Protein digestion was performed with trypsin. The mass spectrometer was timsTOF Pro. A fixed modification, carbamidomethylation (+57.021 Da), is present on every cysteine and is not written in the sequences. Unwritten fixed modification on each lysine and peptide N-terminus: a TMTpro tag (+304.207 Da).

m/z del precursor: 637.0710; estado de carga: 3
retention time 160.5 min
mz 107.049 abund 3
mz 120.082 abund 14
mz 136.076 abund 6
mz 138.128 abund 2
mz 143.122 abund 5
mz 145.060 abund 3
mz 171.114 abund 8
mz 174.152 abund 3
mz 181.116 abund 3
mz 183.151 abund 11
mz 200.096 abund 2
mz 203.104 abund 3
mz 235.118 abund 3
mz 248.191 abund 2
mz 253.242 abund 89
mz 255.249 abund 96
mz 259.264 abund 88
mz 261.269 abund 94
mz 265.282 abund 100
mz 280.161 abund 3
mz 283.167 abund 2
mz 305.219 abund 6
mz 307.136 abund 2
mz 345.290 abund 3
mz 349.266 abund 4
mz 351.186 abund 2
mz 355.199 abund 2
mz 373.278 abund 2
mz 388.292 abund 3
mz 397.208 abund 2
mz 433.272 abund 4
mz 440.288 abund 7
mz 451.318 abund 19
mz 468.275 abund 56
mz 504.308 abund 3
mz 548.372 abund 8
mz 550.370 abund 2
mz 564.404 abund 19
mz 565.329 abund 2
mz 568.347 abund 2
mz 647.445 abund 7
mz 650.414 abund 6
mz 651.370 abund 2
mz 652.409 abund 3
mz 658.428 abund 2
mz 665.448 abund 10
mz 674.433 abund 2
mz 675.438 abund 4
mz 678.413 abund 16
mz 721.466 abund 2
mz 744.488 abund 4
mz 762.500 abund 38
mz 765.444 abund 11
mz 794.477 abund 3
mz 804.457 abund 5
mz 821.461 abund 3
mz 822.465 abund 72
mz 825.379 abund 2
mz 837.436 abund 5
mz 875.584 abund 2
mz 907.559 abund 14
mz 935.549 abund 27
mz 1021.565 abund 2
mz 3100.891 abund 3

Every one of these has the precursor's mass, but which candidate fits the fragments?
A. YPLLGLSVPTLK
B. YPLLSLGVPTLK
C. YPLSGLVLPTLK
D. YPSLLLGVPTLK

Candidate C.

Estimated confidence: almost certain, 99%
Peaks accounted for: 822.47 -> b5 | 468.28 -> b1 | 762.50 -> y4 | 935.55 -> b6 | 451.32 -> y1 | 564.40 -> y2 | 678.41 -> b3 | 907.56 -> a6 | 765.44 -> b4 | 665.45 -> y3 | 647.45 -> y3-H2O | 650.41 -> a3 | 136.08 -> Imm-Y | 804.46 -> b5-H2O | 744.49 -> y4-H2O | 875.58 -> y5 | 721.47 -> y11^2 | 565.33 -> b2 | 355.20 -> PLSG internal